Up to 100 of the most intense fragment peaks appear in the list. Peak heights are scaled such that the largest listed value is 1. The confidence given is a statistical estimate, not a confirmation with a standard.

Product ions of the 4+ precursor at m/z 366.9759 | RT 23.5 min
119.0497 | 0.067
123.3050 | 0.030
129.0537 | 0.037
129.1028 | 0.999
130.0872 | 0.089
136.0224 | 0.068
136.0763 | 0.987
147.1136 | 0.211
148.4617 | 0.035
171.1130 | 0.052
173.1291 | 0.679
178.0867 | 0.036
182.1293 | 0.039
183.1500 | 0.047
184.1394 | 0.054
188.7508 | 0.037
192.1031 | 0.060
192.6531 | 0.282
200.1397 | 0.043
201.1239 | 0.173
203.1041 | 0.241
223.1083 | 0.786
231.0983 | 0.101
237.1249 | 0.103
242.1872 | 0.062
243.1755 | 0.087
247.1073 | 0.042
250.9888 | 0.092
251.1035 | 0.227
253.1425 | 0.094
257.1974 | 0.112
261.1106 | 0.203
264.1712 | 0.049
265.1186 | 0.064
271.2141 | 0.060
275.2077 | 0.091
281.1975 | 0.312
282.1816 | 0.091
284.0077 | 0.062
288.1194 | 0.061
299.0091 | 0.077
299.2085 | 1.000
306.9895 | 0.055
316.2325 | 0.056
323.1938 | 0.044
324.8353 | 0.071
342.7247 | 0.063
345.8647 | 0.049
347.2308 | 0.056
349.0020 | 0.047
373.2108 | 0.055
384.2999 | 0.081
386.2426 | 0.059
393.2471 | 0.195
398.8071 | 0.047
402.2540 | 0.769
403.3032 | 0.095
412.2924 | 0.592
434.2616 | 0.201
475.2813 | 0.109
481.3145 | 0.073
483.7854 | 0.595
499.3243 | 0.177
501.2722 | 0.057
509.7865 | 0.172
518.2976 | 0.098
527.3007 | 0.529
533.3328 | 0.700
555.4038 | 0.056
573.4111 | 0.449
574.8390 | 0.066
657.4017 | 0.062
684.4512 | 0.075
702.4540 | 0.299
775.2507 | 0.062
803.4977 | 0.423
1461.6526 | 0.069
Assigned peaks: 147.11 [y1 +K] | 275.21 [y2 +K] | 403.30 [y3 +K] | 573.41 [y5 +GL] | 702.45 [y6 +E] | 803.50 [y7 +T] | 402.25 [y7++] | 483.79 [y8++ +Y] | 527.30 [y9++ +S] | 200.14 [b2 +KA] | 299.21 [b3 +V] | 412.29 [b4 +I] | 499.32 [b5 +S] | 129.10 [y1-H2O] | 130.09 [y1-NH3] | 257.20 [y2-H2O] | 342.72 [y6-H2O++] | 393.25 [y7-H2O++] | 518.30 [y9-H2O++] | 574.84 [y10-H2O++] | 182.13 [b2-H2O] | 281.20 [b3-H2O] | 282.18 [b3-NH3] | 481.31 [b5-H2O] | 271.21 [a3] | 384.30 [a4] | 171.11 [internal-AV] | 173.13 [internal-IS-CO] | 201.12 [internal-IS] | 203.10 [internal-TE-CO] | 223.11 [internal-SY-CO] | 231.10 [internal-TE] | 237.12 [internal-YT-CO] | 242.19 [internal-LK] | 247.11 [internal-YT-H2O] | 251.10 [internal-SY] | 265.12 [internal-YT] | 288.12 [internal-TEG] | 136.08 [Y immonium]
Top candidate: KAVISYTEGLKKK - 0.99
Modifications: none; Formula: C67H117N17O19; Monoisotopic mass: 1463.8712 Da; Backbone bonds with an ion: 10 of 12; Protein match: Tetratricopeptide repeat protein 4 (TTC4, O95801); Measured neutral mass: 1463.874 Da

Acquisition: Sampled organism(s): Homo sapiens. For digestion, trypsin was used. Fragmented by HCD.